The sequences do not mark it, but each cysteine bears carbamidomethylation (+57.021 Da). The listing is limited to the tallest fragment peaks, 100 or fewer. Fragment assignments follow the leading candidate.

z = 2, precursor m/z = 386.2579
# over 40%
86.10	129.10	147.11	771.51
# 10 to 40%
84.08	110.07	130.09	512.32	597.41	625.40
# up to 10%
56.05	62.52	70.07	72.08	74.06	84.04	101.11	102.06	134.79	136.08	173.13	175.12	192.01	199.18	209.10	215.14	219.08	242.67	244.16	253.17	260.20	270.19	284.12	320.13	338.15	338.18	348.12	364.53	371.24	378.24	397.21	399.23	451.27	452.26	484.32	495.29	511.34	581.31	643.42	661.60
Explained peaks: 147.11 = y1+ +K | 260.20 = y2+ +L | 643.42 = y6+ | 512.32 = b5+ | 625.40 = b6+ +L | 129.10 = y1-H2O+ | 130.09 = y1-NH3+ | 495.29 = b5-NH3+ | 101.11 = a1+ | 484.32 = a5+ | 597.41 = a6+ | 771.51 = precursor+ | 72.08 = imm V | 84.08 = imm K-NH3 | 86.10 = imm L/I
Top hit: KVLNGLK
Est. probability: 40%
Alternatives: KVGNLLK (prob. 20%); other (prob. 40%)
Different peptides fit this precursor.
Observed mass: 770.501 Da

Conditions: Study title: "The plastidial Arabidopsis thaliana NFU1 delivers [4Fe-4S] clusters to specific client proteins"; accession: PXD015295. Taxon: Arabidopsis thaliana. Experimental condition: material: seedlings; time: 14 days; extract: anti-GFP co-immunoprecipitate. enzyme=trypsin. The instrument used was Q Exactive. Charge deconvolution was applied to those fragments whose charge was readable.